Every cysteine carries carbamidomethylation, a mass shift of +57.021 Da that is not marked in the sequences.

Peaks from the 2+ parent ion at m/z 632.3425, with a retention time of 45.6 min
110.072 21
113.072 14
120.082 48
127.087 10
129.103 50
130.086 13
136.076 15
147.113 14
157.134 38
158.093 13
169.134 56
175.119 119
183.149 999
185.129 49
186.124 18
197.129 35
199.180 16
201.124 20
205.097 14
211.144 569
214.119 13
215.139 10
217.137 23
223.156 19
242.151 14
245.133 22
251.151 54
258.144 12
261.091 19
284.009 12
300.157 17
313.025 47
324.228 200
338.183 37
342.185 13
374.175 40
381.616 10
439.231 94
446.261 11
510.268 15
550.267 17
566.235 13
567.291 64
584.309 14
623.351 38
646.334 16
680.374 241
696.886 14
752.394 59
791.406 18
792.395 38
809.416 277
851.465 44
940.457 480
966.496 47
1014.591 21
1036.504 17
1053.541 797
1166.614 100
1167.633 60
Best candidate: PILMELQTYR
Confidence in the match: confident
Elemental formula: C57H94N14O16S; Mass error: +0.9 ppm; Order taken from the database: P1-I2
What each peak is:
175.12 y1
338.18 y2
439.23 y3
567.29 y4
680.37 y5
809.42 y6
940.46 y7
1053.54 y8
211.14 b2
324.23 b3
584.31 b5
158.09 y1-NH3
550.27 y4-NH3
791.41 y6-H2O
792.40 y6-NH3
183.15 a2
217.14 int(LM-CO)
242.15 int(LQ)
245.13 int(LM)
261.09 int(ME)
374.18 int(LME)
136.08 Y immonium

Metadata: The sample comes from Homo sapiens. Fragment ions were generated by HCD.